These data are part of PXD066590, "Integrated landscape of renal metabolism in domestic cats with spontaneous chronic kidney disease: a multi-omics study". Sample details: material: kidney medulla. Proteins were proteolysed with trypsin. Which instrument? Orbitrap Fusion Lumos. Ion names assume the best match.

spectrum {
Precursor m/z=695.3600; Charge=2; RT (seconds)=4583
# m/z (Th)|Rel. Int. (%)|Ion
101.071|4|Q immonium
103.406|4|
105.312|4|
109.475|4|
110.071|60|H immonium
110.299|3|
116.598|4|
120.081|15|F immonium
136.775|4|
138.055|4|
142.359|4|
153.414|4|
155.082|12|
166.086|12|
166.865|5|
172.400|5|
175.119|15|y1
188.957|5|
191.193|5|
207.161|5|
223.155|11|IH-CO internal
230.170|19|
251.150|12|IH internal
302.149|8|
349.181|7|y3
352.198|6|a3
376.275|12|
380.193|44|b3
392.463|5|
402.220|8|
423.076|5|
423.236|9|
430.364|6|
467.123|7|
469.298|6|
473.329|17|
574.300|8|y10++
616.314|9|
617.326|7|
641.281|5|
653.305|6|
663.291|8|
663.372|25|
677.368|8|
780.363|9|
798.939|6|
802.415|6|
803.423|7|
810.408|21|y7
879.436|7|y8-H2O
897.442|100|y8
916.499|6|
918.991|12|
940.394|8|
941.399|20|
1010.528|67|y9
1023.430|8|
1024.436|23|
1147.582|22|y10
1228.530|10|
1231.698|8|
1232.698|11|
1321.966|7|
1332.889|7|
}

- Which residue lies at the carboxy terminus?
  Arginine, R.

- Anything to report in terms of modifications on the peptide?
  Affirmative: acetylation on the N-terminus.

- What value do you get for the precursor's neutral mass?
  Neutral mass: 1388.705 Da; formula: (m/z − 1.00728) × 2.

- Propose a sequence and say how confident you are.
  [Acetyl]-SIHLSSQVFSSR [high, 99%]

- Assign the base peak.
  The signal at m/z 897.442 is annotated y8: the last 8 residues (SSQVFSSR), charge 1+.

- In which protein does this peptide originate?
  Keratin, type II cytoskeletal 7 (KRT7, A0ABI8AL73), residues 2 to 13.

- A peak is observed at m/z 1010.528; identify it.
  m/z 1010.528 is identified as y9, representing the last 9 residues (LSSQVFSSR), charge 1+.